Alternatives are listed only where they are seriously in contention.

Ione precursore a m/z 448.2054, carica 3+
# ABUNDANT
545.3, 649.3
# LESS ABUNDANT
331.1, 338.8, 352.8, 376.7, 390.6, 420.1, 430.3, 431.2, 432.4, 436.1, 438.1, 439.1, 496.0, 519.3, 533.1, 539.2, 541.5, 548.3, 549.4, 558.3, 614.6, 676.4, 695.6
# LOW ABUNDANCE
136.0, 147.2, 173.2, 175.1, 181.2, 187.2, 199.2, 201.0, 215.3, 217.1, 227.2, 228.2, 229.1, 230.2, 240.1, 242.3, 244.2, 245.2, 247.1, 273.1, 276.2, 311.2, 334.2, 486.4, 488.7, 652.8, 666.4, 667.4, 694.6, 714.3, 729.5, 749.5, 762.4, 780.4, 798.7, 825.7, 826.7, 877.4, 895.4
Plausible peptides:
1. EKMDYMDVSPK | confident, 99%
Mods: none; Molecular formula: C57H91N13O20S2; Matched intensity: 48%; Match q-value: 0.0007; Source protein: DNA-directed RNA polymerase subunit beta (rpoB, A6QEJ4); Position in protein: 605-615; Organism: Staphylococcus aureus; Precursor neutral mass: 1341.594 Da
Interpreted peaks: {"y2 +PK": 244.2, "y3 +S": 331.1, "y4 +V": 430.3, "y5 +D": 545.3, "y5^2": 273.1, "y6 +M": 676.4, "y6^2": 338.8, "y7^2 +Y": 420.1, "b5": 667.4, "b5^2": 334.2, "y2-NH3": 227.2, "b5-H2O": 649.3, "b6-H2O": 780.4, "b6-H2O^2": 390.6, "b7-H2O": 895.4, "a2": 230.2, "Imm-Y": 136.0}

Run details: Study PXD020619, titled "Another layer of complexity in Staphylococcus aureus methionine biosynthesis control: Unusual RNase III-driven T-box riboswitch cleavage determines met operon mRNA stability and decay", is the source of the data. The sample comes from Staphylococcus aureus subsp. aureus str. Newman. The sample: strain: Newman; material: cells; medium: chemically defined medium without methionine; treatment: methionine addition after methionine deprivation; dose: 10 mM methionine. enzyme=trypsin. Expect fragment mass errors of up to 0.5 m/z.